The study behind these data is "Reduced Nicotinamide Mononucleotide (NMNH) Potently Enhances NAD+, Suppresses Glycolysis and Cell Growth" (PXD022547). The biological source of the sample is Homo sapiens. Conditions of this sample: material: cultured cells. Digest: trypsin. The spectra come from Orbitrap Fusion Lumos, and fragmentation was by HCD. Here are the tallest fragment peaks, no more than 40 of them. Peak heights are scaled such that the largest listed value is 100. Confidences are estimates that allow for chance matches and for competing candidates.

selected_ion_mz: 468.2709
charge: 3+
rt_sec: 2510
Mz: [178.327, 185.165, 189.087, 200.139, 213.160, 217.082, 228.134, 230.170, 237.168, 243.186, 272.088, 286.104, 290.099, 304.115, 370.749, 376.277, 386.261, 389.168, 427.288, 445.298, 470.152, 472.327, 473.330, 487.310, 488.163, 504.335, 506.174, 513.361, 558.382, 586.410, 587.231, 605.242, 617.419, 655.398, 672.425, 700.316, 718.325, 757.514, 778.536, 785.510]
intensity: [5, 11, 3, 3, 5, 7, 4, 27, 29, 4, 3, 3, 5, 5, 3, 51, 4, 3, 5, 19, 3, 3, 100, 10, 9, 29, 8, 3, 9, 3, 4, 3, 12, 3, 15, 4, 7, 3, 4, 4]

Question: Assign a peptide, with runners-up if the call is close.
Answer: LVSESSDVLPK[TMT6plex]
Conf.: 99%

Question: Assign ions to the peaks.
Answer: y1 +K[TMT6plex] (376.277); y2 +P (473.330); y2(2+) (237.168); y3 +L (586.410); b2 +LV (213.160); b7 (718.325); b7-H2O (700.316); a2 (185.165); int SE-CO (189.087); int SE (217.082); int SSD-H2O (272.088); int SES-H2O (286.104); int SSD (290.099); int SES (304.115); int SSDV (389.168); tag ion (230.170)

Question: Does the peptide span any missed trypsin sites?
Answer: None.

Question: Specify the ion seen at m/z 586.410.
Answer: mz=586.410; ion=y3; description=the last 3 residues (LPK), charge 1+